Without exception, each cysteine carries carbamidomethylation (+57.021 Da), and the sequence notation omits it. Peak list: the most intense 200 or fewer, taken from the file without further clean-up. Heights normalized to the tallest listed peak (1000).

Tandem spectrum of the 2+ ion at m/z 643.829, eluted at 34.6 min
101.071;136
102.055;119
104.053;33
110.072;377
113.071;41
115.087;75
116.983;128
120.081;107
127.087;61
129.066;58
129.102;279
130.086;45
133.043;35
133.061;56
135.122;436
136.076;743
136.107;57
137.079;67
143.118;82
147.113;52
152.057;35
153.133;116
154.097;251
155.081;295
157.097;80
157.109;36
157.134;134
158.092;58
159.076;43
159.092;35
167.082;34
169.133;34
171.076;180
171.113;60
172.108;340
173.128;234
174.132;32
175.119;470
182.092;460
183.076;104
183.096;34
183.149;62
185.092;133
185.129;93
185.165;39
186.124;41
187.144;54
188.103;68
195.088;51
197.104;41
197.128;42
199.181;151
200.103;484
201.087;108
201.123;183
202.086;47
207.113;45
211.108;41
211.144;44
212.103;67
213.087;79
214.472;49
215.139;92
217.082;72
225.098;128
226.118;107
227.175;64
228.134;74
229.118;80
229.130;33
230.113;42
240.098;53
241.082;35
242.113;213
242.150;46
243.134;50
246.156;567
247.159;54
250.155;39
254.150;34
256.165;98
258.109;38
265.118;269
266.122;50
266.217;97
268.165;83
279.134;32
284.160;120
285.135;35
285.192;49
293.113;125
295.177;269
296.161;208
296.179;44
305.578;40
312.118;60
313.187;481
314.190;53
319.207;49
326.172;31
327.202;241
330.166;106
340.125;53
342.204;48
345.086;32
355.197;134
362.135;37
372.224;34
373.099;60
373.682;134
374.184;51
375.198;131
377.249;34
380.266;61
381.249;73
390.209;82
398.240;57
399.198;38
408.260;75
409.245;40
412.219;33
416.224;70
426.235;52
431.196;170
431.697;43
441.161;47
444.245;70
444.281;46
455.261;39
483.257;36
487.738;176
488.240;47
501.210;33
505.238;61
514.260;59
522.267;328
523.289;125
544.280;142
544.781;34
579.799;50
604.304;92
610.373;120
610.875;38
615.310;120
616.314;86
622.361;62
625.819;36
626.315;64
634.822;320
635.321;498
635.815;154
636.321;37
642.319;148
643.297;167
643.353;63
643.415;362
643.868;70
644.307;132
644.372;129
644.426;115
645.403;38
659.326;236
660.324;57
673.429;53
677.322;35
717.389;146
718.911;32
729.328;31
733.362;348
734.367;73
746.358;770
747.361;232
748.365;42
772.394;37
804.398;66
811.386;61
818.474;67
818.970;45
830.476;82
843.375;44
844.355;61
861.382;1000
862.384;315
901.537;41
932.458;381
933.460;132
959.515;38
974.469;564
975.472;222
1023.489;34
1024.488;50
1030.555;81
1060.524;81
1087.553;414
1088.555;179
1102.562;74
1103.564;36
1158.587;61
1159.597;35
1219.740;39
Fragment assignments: a1 (101.071), imm. E (102.055), imm. H (110.072), imm. F (120.081), y1-H2O (157.109), internal-AL-CO (157.134), y1-NH3 (158.092), a2 (172.108), y1 (175.119), b2-H2O (182.092), b2-NH3 (183.076), b2-H2O M+1 (183.096), internal-AL (185.129), internal-SH-CO (197.104), internal-LI-CO (199.181), b2 (200.103), internal-EA (201.087), internal-ID-CO (201.123), internal-SH (225.098), internal-LI (227.175), internal-ID (229.118), y2-NH3 (229.130), y2 (246.156), y2 M+1 (247.159), internal-HF (285.135), a3 (285.192), b3-H2O (295.177), b3-NH3 (296.161), b3-H2O M+1 (296.179), b3 (313.187), b3 M+1 (314.190), y5 2+ (330.166), internal-DSH (340.125), internal-LID (342.204), y6 2+ (373.682), y6 2+ M+1 (374.184), y3 (375.198), b4-H2O (408.260), b4-NH3 (409.245), y7 2+ (431.196), y7 2+ M+1 (431.697), y8 2+ (487.738), y8 2+ M+1 (488.240), internal-SHFE (501.210), y4-NH3 (505.238), y4 (522.267), b5-H2O (523.289), y9 2+ (544.280), y9 2+ M+1 (544.781), y10 2+ (579.799), precursor-H2O 2+ (634.822), precursor-NH3 2+ (635.321), y5 (659.326), y5 M+1 (660.324), y6-NH3 (729.328), y6 (746.358), y6 M+1 (747.361), y6 M+2 (748.365), y7-H2O (843.375), y7-NH3 (844.355), y7 (861.382), y7 M+1 (862.384), y8 (974.469), y8 M+1 (975.472), b9-H2O (1023.489), y9 (1087.553), y9 M+1 (1088.555), y10 (1158.587), y10 M+1 (1159.597)
Call: QALIDSHFEAR, 0.99
Mods: none
Elemental formula: C56H87N17O18
Intensity explained: 51%
Bond coverage: 10 of 10
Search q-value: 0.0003
Protein: Troponin T, fast skeletal muscle (Tnnt3, Q9QZ47)
Specificity: one end was not made by the enzyme

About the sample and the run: Species sampled: Mus musculus. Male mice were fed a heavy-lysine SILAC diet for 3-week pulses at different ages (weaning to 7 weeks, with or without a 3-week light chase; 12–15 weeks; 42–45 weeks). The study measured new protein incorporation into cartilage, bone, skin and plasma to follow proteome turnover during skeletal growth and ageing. Recorded for this sample: treatment: pulsed SILAC heavy lysine diet. Peptides were produced with trypsin as the protease. The spectra were recorded with HCD fragmentation.